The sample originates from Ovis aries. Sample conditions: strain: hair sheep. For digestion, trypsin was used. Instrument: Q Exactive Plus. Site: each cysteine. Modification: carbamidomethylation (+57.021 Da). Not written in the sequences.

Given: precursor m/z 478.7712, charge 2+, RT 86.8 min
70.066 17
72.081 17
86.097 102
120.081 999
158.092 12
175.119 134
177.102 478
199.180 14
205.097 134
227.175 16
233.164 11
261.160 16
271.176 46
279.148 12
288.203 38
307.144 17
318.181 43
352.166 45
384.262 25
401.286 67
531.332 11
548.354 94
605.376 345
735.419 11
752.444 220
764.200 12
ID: GFFGFLLR
Certainty: almost certain, 99%
Modifications: none
Elemental formula: C49H69N11O9
Calculated monoisotopic mass: 955.5280 Da
Error: -0.1 ppm
Explained intensity: 97%
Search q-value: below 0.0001
Assigned peaks: [(175.119, "y1"), (288.203, "y2"), (401.286, "y3"), (548.354, "y4"), (605.376, "y5"), (752.444, "y6"), (205.097, "b2"), (352.166, "b3"), (158.092, "y1-NH3"), (271.176, "y2-NH3"), (384.262, "y3-NH3"), (531.332, "y4-NH3"), (735.419, "y6-NH3"), (177.102, "a2"), (199.180, "internal LL-CO"), (227.175, "internal LL"), (233.164, "internal FL-CO"), (261.160, "internal FL"), (318.181, "internal GFL"), (86.097, "Imm-L/I"), (120.081, "Imm-F")]